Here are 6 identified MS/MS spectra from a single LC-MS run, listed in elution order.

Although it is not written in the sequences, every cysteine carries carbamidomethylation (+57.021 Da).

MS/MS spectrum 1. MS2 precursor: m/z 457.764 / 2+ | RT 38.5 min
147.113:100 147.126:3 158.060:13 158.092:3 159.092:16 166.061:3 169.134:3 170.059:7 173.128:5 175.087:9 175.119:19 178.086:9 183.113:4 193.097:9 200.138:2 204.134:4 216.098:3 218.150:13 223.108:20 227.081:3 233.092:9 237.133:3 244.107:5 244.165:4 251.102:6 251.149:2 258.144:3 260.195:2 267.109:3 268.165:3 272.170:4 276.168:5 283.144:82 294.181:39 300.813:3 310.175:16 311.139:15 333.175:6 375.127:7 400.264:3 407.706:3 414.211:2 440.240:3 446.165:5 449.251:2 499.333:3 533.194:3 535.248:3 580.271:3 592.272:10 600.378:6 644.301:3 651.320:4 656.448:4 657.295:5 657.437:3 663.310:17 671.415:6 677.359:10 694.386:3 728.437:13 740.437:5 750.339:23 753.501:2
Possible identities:
1. WGATVKPR (90%)
Molecular formula: C42H67N13O10
Fragment assignments: y1-NH3 (158.092), immonium W (159.092), y1 (175.119), b2 (244.107), y2 (272.170), y3 (400.264), prec-NH3(2+) (449.251), y4 (499.333), y5 (600.378), y6 (671.415), y7 (728.437)

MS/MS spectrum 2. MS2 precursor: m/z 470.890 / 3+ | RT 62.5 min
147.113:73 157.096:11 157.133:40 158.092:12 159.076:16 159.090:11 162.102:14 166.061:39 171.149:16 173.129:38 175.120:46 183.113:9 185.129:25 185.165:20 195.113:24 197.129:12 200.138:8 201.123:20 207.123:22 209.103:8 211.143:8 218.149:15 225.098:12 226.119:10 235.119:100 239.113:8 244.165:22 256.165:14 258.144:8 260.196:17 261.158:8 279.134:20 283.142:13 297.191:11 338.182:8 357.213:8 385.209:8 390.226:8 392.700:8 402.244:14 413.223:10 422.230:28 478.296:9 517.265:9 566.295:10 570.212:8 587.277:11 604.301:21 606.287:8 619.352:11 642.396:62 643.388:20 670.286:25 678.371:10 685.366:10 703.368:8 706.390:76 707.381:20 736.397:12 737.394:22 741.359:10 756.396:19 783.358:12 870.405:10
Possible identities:
1. HTSEDEAYFIAK (90%)
Molecular formula: C63H91N15O22 | Species: Rattus norvegicus
Fragment assignments: y1 (147.113), y2-H2O (200.138), y2-NH3 (201.123), y2 (218.149), b2 (239.113), y4 (478.296), b5 (570.212)

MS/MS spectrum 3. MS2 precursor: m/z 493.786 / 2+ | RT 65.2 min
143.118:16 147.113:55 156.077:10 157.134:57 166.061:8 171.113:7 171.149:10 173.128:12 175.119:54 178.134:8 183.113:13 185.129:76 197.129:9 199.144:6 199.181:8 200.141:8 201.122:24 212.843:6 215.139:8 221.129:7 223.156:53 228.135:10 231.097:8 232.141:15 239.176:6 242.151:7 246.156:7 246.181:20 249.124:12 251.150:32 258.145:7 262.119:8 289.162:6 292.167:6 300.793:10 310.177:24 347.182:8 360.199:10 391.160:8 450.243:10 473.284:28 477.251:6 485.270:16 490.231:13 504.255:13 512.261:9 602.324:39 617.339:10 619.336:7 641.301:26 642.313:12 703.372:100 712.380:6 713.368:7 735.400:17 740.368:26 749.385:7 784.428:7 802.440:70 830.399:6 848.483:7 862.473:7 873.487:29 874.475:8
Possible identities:
1. LAVTELQGR (99%)
Molecular formula: C42H75N13O14 | Species: Rattus norvegicus
Fragment assignments: internal-AV-CO (143.118), a2 (157.134), internal-AV (171.113), internal-VT-CO (173.128), y1 (175.119), internal-VT-H2O (183.113), b2 (185.129), internal-VT (201.122), internal-TE (231.097), y2 (232.141), internal-LQ (242.151), y3 (360.199), y4 (473.284), prec-NH3(2+) (485.270), y5 (602.324), y6 (703.372), y7-H2O (784.428), y7 (802.440), y8 (873.487)

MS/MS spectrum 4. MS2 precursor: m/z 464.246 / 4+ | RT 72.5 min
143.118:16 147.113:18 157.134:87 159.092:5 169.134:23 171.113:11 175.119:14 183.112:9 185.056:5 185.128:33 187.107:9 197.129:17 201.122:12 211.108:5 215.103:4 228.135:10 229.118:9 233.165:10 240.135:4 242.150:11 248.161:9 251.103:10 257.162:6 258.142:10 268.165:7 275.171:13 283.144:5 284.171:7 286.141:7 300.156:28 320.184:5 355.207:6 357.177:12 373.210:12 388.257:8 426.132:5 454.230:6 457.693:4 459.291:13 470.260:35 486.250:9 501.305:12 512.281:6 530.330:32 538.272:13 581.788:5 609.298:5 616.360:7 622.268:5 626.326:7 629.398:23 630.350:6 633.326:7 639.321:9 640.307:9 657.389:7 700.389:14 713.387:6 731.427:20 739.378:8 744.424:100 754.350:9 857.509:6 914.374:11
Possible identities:
1. KTTGLVGLAVCDTPHER (90%)
Molecular formula: C78H132N24O26S | Species: Rattus norvegicus
Fragment assignments: y1 (175.119), b5-H2O(2+) (242.150), y7(2+) (457.693), b5 (501.305), y4 (538.272), y5 (639.321), b7 (657.389), y6 (754.350), y7 (914.374)
Likely also present: ALDVAALQK, 2+, precursor 464.78. Ions: y1 (147.113), b2 (185.128), y2 (275.171), b3 (300.156), y3 (388.257), y4 (459.291), b5 (470.260), y5 (530.330), y6 (629.398), y7 (744.424), y8 (857.509)

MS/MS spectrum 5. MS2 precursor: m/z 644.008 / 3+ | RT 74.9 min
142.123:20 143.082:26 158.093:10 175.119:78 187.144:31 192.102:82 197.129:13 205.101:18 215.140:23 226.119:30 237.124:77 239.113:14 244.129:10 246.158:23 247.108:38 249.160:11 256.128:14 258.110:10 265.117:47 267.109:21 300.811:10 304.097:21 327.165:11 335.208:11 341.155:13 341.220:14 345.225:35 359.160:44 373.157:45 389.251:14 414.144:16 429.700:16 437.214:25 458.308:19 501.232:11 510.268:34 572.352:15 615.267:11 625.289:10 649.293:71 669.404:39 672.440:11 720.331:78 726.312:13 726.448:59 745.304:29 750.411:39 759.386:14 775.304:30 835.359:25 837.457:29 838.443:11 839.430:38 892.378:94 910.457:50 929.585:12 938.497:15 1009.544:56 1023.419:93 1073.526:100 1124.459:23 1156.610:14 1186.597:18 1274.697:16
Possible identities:
1. LTSEPQTEDKEALVTIR (90%)
Molecular formula: C82H140N22O31 | Species: Rattus norvegicus
Fragment assignments: y1-NH3 (158.093), y1 (175.119), a2 (187.144), b2-H2O (197.129), b2 (215.140), y3 (389.251), y6 (672.440), y13(2+) (750.411), y8 (929.585), y11 (1274.697)
Likely also present: YTMGDAPDFDR, 2+, precursor 644.27. Ions: b2 (265.117), y3 (437.214), y5 (649.293), y6 (720.331), y7 (835.359), y8 (892.378), y9 (1023.419)

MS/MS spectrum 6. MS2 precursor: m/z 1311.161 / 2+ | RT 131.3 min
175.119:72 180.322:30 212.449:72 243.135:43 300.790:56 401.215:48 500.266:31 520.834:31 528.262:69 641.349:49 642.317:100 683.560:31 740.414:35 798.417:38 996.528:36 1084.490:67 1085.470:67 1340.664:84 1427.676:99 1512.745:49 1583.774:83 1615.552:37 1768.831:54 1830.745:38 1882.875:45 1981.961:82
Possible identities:
1. LEVDAIVNAANNSLLGGGGVDGCIHR (90%)
Molecular formula: C109H181N35O38S | Species: Rattus norvegicus
Fragment assignments: y1 (175.119), b2 (243.135), a5 (500.266), b5 (528.262), b6 (641.349), y5 (642.317), b7 (740.414), b10 (996.528), y11 (1084.490)

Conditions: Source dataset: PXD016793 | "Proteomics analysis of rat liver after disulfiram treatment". The specimen is from Rattus norvegicus. Conditions of this sample: strain: Sprague-Dawley; material: liver; treatment: none (standard diet alone); dose: 0 mg/kg body weight; medium: standard diet; time: 12 weeks. Enzymatic digestion was performed using trypsin. Spectra from Q Exactive, fragmentation method HCD.